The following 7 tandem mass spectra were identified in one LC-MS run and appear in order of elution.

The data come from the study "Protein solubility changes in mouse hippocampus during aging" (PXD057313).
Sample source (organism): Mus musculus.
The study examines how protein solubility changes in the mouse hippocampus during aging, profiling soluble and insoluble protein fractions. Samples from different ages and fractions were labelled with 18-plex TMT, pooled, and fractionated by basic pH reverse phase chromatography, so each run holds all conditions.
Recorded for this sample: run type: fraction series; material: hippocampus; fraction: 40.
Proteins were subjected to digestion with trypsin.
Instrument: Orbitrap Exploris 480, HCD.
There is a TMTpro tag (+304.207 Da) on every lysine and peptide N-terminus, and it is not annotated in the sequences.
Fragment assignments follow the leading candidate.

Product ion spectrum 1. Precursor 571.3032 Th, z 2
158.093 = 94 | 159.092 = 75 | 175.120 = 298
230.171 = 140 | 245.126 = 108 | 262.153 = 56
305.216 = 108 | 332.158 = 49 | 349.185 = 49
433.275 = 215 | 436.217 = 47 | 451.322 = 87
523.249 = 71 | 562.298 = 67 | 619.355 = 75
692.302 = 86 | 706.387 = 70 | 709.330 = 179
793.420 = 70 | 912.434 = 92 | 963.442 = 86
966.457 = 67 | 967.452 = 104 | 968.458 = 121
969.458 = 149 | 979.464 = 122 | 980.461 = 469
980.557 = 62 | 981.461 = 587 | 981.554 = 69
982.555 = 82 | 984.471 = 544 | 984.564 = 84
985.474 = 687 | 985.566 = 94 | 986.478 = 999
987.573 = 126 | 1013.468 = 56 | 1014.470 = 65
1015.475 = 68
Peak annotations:
ion	m/z
y1+	175.120
y2+	262.153
y3+	349.185
y4+	436.217
y5+	523.249
y6+	709.330
b1+	433.275
b2+	619.355
b3+	706.387
b4+	793.420
y1-NH3+	158.093
y2-NH3+	245.126
y3-NH3+	332.158
y6-NH3+	692.302
parent-H2O++	562.298
W immonium	159.092
tag ion	305.216
Proposed peptide: QWSSSSR [very high]
PTMs: only the fixed ones
Formula: C42[13C]7H77N13[15N]2O16
Cleavages seen: 6 of 6
From protein: Membrane-associated phosphatidylinositol transfer protein 1 (Pitpnm1, O35954)
Protein's organism: Mus musculus

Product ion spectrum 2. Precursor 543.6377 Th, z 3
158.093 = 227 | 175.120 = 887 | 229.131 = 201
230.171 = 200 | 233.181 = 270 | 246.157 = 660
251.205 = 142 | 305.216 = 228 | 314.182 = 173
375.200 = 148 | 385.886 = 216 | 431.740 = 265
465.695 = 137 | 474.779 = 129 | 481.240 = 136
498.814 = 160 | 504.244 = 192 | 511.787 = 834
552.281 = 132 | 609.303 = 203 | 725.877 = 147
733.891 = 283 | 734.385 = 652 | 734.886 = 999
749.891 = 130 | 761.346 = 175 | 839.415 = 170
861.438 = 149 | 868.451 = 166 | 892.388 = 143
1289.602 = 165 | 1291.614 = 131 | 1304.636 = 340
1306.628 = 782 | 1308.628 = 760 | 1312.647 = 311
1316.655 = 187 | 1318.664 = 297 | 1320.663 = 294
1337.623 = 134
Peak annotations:
ion	m/z
y1+	175.120
y2+	246.157
y3+	375.200
y4+	504.244
y6+	761.346
y7+	892.388
b3++	498.814
y1-NH3+	158.093
y2-NH3+	229.131
tag ion	305.216
Proposed peptide: KMQEEEAR [very high]
PTMs: only the fixed ones
Formula: C56[13C]14H119N15[15N]4O22S
Cleavages seen: 7 of 7
From protein: Protein scribble homolog (Scrib, Q80U72)
Protein's organism: Mus musculus

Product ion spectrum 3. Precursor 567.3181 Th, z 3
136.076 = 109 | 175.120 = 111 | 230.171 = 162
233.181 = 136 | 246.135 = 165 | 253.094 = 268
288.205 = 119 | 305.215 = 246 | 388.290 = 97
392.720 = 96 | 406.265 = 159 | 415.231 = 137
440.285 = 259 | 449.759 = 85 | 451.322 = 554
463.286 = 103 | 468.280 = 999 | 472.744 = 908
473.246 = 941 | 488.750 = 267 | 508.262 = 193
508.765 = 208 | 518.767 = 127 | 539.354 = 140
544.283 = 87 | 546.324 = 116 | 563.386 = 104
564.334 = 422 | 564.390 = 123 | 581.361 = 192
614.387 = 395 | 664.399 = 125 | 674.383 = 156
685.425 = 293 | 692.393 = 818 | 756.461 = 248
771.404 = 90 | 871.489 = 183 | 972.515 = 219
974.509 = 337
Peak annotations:
ion	m/z
y1+	451.322
y2+	614.387
y3+	685.425
y4+	756.461
y5+	871.489
b1+	406.265
b2+	463.286
b3+	564.334
b4+	692.393
b5++	415.231
b6++	472.744
b7++	508.262
b3-H2O+	546.324
b4-H2O+	674.383
a4+	664.399
int(HD)	253.094
Y immonium	136.076
tag ion	305.215
b6++ isotope	473.246
b7++ isotope	508.765
Proposed peptide: TGTQHDAAYK [very high]
PTMs: only the fixed ones
Formula: C62[13C]14H120N16[15N]4O23
Cleavages seen: 9 of 9
From protein: Unconventional myosin-IXa (Myo9a, Q8C170)
Protein's organism: Mus musculus

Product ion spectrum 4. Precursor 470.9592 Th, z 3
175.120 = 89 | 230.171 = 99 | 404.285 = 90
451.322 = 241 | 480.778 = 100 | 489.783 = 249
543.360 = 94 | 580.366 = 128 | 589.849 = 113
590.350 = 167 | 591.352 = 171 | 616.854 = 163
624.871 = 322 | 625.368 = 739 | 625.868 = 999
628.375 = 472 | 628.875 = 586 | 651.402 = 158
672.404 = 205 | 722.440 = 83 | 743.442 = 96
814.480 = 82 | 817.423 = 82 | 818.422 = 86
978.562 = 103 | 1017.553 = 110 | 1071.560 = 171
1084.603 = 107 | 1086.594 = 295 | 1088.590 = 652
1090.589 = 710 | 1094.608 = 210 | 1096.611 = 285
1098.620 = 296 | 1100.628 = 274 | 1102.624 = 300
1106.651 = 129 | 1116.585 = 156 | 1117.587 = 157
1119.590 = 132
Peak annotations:
ion	m/z
y1+	451.322
y2+	580.366
y3+	651.402
y4+	722.440
b1+	404.285
b6++	480.778
b2-NH3+	543.360
b3-NH3+	672.404
b4-NH3+	743.442
b5-NH3+	814.480
Proposed peptide: VREAAEK [high]
PTMs: only the fixed ones
Formula: C49[13C]14H109N13[15N]4O18
Cleavages seen: 5 of 6
From protein: Stress-70 protein, mitochondrial (Hspa9, P38647)
Protein's organism: Mus musculus

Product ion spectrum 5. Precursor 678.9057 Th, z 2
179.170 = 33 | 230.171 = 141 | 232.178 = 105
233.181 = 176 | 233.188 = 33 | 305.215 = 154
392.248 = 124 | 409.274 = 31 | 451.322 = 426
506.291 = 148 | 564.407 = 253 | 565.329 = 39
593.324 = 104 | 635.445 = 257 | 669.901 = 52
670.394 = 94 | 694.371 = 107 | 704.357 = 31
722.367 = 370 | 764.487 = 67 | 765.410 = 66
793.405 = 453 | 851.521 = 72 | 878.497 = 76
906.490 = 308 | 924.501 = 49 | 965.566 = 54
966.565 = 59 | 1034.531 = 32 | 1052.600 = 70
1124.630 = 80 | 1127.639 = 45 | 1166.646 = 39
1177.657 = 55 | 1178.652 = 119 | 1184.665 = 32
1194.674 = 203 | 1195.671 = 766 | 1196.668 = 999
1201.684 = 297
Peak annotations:
ion	m/z
y1+	451.322
y2+	564.407
y3+	635.445
y4+	764.487
y5+	851.521
y6+	965.566
b1+	392.248
b2+	506.291
b3+	593.324
b4+	722.367
b5+	793.405
b6+	906.490
b4-H2O+	704.357
a3+	565.329
a4+	694.371
a5+	765.410
a6+	878.497
parent-H2O++	669.901
parent-NH3++	670.394
tag ion	305.215
y6+ isotope	966.565
Proposed peptide: SNSEALK [very high]
PTMs: only the fixed ones
Formula: C46[13C]14H103N11[15N]4O19
Cleavages seen: 6 of 6
From protein: Misshapen-like kinase 1 (Mink1, Q9JM52)
Protein's organism: Mus musculus

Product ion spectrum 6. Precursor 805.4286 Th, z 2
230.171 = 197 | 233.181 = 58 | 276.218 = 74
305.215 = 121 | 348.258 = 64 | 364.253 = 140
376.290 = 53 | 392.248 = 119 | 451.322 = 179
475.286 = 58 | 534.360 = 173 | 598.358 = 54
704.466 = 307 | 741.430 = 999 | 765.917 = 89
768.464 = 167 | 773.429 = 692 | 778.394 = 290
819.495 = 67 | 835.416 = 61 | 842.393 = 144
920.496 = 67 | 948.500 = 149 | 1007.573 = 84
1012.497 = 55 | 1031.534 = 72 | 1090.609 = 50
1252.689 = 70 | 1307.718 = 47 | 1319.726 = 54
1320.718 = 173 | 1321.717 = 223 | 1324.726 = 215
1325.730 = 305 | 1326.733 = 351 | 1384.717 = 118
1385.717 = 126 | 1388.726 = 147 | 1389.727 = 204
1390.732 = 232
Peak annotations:
ion	m/z
y1+	451.322
y2+	598.358
y4+	768.464
b1+	392.248
b5+	842.393
b7+	1012.497
y2-CH4SO+	534.360
y4-CH4SO+	704.466
y5-CH4SO+	819.495
y7-CH4SO+	1007.573
b2-CH4SO+	475.286
b5-CH4SO+	778.394
b6-CH4SO+	835.416
b7-CH4SO+	948.500
a1+	364.253
parent-CH4SO++	773.429
tag ion	305.215
Proposed peptide: SM[Oxidation]STDGLM[Oxidation]K [high]
PTMs: oxidation on M2 and oxidation on M8
Formula: C54[13C]14H118N12[15N]4O23S2
Cleavages seen: 4 of 8
From protein: Citrate synthase, mitochondrial (Cs, Q9CZU6)
Protein's organism: Mus musculus

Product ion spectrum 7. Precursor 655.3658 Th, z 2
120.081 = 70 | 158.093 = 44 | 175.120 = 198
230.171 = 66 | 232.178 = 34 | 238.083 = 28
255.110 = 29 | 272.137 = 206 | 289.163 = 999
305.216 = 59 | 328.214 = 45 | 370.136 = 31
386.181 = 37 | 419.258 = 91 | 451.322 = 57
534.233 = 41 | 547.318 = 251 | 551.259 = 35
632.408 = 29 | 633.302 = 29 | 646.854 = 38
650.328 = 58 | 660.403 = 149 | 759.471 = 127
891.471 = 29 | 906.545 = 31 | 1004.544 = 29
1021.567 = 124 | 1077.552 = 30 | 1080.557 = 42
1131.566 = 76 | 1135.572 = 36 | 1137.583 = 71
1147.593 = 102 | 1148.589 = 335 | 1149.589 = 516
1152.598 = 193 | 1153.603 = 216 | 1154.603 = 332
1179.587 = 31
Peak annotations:
ion	m/z
y1+	175.120
y2+	289.163
y4+	551.259
y5+	650.328
y7+	891.471
b1+	419.258
b2+	547.318
b3+	660.403
b4+	759.471
b5+	906.545
b6+	1021.567
y1-NH3+	158.093
y2-NH3+	272.137
y3-H2O+	386.181
y4-NH3+	534.233
y5-NH3+	633.302
b6-NH3+	1004.544
a3+	632.408
parent-NH3++	646.854
F immonium	120.081
tag ion	305.216
Proposed peptide: NQIVFDNR [very high]
PTMs: only the fixed ones
Formula: C51[13C]7H93N15[15N]2O17
Cleavages seen: 7 of 7
From protein: Protein enabled homolog (Enah, E9QKR1)
Protein's organism: Mus musculus